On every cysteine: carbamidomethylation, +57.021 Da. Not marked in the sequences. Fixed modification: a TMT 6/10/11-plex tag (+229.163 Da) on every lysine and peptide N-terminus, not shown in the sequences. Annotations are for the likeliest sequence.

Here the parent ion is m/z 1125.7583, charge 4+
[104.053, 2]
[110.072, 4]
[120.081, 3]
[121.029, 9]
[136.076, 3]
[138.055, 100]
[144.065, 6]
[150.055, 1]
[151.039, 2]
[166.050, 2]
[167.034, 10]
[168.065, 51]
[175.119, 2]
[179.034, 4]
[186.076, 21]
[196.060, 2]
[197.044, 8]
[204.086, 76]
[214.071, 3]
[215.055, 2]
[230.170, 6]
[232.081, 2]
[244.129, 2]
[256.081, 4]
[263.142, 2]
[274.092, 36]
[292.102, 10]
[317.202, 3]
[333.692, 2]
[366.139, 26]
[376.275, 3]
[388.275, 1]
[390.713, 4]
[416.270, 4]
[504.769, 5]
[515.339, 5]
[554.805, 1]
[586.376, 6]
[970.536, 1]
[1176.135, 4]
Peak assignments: nothing assigned
Peptide candidates: no confident match
Observed mass: 4499.004 Da

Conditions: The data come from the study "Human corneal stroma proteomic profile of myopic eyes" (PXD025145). Source species: Homo sapiens. Enzyme: trypsin. Instrument = Q Exactive; fragmentation = HCD.